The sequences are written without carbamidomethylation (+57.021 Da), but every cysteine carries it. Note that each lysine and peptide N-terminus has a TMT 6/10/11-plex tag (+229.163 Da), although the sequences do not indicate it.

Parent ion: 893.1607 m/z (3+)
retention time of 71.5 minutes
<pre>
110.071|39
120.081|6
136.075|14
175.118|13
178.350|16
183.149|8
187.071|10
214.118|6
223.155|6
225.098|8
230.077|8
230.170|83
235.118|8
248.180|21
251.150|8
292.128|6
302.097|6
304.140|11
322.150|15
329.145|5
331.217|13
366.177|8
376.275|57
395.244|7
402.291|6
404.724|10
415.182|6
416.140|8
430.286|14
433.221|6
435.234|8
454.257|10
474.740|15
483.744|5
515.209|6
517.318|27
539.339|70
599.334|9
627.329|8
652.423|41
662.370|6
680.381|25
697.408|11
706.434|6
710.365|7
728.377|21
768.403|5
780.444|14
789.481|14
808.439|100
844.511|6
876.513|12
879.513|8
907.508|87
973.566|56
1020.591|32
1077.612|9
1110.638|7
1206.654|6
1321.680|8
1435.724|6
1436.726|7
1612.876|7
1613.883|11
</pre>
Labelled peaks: y1 +K at 376.275, y2 +Y at 539.339, y3 +L at 652.423, y4 +H at 789.481, y4^2 at 395.244, y5 +S at 876.513, y6 +P at 973.566, b1 +T at 331.217, b2 +V at 430.286, b3 +S at 517.318, b4 +Y at 680.381, b5 +Q at 808.439, b6 +V at 907.508, b7 +I at 1020.591, b8 +G at 1077.612, b9 +E at 1206.654, b10 +D at 1321.680, b11 +N at 1435.724, b4-18 at 662.370, a2 at 402.291, a5 at 780.444, a6 at 879.513, internal GE at 187.071, internal NV at 214.118, internal HL-28 at 223.155, internal SH at 225.098, internal DN at 230.077, internal HL at 251.150, internal YQ at 292.128, internal GED at 302.097, internal PSH-18 at 304.140, internal PSH at 322.150, internal DNV at 329.145, internal IGED at 415.182, internal GEDN at 416.140, internal PSHL at 435.234, imm(H) at 110.071, imm(Y) at 136.075, intact tag at 230.170, b11 iso1 at 1436.726
Assignment: TVSYQVIGEDNVAVPSHLYK [99%]
Modifications: only the fixed ones; Precursor error: +2.8 ppm; Matched intensity: 79%; From protein: Nuclease EXOG, mitochondrial (Exog, Q8C163); Residues: 211-230; Protein's organism: Mus musculus; Neutral mass: 2676.460 Da; Residues whose order the peaks leave open: V12-V14

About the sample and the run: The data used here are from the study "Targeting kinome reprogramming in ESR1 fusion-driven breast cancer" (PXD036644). The study covers Homo sapiens and Mus musculus. Sample details: material: patient-derived xenograft tumor; clinical group: ER-positive breast cancer; fraction: 04. Digest: trypsin. Recorded with HCD fragmentation (instrument: LTQ Orbitrap).